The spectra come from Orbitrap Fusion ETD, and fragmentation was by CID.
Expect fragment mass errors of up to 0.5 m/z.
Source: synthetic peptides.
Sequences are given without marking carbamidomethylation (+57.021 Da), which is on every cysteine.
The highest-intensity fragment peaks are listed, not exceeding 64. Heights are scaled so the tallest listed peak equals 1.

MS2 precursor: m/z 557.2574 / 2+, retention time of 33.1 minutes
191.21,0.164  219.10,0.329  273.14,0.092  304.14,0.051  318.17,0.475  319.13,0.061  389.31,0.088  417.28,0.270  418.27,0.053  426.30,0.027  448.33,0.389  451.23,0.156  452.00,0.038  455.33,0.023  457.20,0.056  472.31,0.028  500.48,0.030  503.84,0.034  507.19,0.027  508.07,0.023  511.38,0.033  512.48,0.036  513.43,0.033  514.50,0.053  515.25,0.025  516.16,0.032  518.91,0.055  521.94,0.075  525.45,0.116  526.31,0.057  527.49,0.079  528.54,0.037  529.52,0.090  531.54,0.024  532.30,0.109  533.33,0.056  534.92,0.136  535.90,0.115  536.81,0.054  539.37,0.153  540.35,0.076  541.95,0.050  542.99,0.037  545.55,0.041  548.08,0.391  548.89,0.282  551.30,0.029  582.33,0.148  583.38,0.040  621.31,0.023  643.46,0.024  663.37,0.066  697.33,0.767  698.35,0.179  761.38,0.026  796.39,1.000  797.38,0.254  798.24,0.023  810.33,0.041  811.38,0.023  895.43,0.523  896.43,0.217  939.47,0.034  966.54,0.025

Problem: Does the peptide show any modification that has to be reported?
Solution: Yes; oxidation on M7.

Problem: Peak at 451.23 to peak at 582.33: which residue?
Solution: A gap of 131.10 fits methionine (M), residue mass 131.04.

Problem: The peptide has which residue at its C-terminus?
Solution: Arginine, symbol R.

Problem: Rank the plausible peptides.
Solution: {"AFVVDMM[+15.9949]ER": "secure, 98%"}

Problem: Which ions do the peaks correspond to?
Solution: 796.39 = y6, 697.33 = y5, 895.43 = y7, 318.17 = b3, 548.08 = prec-H2O^2, 448.33 = y7^2, 219.10 = b2, 417.28 = b4, 797.38 = y6 iso1, 896.43 = y7 iso1, 698.35 = y5 iso1, 191.21 = a2, 451.23 = y3, 582.33 = y4, 532.30 = b5, 389.31 = a4, 663.37 = b6, 418.27 = b4 iso1, 304.14 = y2, 810.33 = b7, 583.38 = y4 iso1, 939.47 = b8, 811.38 = b7 iso1

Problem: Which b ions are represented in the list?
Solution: b2, b3, b4, b5, b6, b7 and b8.